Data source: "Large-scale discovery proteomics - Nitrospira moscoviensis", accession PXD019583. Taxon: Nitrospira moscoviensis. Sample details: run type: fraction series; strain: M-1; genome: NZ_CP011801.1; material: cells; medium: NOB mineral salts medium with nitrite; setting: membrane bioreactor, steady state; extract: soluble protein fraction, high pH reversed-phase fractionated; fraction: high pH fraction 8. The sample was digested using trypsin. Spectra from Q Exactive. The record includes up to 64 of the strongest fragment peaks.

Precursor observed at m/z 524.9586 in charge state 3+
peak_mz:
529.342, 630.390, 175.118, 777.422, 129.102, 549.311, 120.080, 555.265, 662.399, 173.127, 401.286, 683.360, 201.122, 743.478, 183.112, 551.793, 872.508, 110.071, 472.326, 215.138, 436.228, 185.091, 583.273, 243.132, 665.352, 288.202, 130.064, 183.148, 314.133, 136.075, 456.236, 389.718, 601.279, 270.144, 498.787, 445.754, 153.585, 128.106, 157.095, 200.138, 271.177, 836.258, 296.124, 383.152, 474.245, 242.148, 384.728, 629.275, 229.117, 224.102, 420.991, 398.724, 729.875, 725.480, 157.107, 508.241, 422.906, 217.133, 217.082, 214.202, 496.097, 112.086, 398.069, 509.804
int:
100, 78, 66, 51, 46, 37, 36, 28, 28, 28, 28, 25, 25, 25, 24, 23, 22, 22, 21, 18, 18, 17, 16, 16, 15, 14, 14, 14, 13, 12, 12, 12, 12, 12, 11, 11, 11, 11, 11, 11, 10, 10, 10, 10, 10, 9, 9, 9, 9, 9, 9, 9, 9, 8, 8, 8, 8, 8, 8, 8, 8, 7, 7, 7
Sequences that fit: {"RPWDKIDIINFR": "65%", "RPWDKLDIINFR": "35%"}
Precursor neutral mass: 1571.854 Da
Peaks accounted for (top candidate): 175.118 y1, 436.228 y3, 549.311 y4, 662.399 y5, 777.422 y6, 445.754 y7^2+, 509.804 y8^2+, 555.265 b4, 683.360 b5, 398.724 b6^2+, 456.236 b7^2+, 157.107 y1-H2O, 665.352 b5-H2O, 389.718 b6-H2O^2+, 112.086 Imm-R-NH3, 120.080 Imm-F
Probable second peptide in the scan: VTSPSEVELTGALIR, 3+, precursor 524.63. Ions: 201.122 b2, 288.202 y2, 401.286 y3, 529.342 y5, 601.279 b6, 630.390 y6, 743.478 y7